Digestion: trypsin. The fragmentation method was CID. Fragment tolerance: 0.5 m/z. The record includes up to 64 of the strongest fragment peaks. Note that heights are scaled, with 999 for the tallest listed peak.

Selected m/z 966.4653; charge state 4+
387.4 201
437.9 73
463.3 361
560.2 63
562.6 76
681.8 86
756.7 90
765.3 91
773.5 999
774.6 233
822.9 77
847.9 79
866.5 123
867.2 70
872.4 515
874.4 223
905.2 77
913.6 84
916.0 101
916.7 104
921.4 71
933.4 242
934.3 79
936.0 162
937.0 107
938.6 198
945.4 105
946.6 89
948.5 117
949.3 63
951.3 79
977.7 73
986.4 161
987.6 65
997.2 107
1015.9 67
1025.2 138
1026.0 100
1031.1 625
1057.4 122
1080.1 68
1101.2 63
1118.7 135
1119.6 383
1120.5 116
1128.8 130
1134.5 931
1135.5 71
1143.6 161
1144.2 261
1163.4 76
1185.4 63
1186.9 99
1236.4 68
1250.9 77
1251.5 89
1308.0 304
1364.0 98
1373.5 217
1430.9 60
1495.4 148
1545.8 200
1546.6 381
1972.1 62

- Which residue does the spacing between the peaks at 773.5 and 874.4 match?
  A gap of 100.9 fits threonine (T), residue mass 101.0.

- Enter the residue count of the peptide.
  Length: 31 residues.

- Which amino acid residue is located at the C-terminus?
  K (lysine).

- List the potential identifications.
  1) (tmt)-YEENPAWPGTSTHNGPNGFSQIMDETPNVSK(tmt) | 99%

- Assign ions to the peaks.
  y5 (773.5), b7 (1119.6), y2 (463.3), b22 2+ (1308.0), b6 (933.4), y5 isotope (774.6), y6 (874.4), b23 2+ (1373.5), y5 2+ (387.4), b26 2+ or b12-NH3 (1545.8), b15 2+ (936.0), b19 2+ (1143.6), b25 2+ (1495.4), y8 (1118.7), y15 2+ (948.5), b7 isotope (1120.5), y16 2+ (997.2), y17 2+ (1026.0), b20 2+ (1186.9), b4 (765.3), b21 2+ (1251.5), b6 isotope (934.3), y3 (562.6), y6 2+ (437.9), y25 3+ (977.7), y21-H2O 2+ (1236.4), b24 2+ (1430.9)

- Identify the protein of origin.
  Zinc finger CCCH-type antiviral protein 1 (Zc3hav1, Q3UPF5, Mus musculus), residues 458 to 488.

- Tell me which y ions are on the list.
  y2, y3, y5, y6, y8, y15, y16, y17 and y25.

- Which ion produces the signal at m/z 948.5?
  m/z 948.5: y15 2+, the last 15 residues (NGFSQIMDETPNVSK), charge 2+.